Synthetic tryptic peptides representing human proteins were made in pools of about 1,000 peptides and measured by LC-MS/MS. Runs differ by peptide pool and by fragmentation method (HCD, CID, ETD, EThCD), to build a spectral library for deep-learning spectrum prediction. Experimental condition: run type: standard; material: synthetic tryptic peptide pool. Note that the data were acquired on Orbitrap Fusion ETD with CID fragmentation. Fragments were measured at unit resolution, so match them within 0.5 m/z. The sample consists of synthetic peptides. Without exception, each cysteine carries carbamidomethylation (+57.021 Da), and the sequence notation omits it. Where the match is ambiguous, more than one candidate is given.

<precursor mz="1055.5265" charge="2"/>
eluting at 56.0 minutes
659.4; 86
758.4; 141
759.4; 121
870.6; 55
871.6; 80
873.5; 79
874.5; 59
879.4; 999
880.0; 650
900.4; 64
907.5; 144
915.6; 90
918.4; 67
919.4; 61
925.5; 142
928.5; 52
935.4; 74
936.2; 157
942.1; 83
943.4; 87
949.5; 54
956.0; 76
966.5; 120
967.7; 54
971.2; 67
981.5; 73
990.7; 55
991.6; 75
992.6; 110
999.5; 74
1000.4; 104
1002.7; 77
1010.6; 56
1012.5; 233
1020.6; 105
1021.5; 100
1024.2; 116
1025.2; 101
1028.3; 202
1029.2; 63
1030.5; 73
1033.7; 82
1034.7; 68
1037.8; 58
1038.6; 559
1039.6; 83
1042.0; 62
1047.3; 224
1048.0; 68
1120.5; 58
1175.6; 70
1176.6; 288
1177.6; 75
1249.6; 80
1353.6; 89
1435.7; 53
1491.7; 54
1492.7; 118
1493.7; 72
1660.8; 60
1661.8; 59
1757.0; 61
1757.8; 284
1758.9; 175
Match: PQGAPPAGWEVFDVWQGLR (0.90)
Modified residues: none; Chemical formula: C99H140N26O26; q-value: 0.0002; Measured neutral mass: 2109.038 Da
Assignments: {"y15++": 879.4, "y6": 758.4, "y8": 1020.6, "y17++": 943.4, "y5": 659.4, "y7": 873.5, "y8-H2O": 1002.7, "b10": 991.6, "y15": 1757.0, "y12": 1491.7}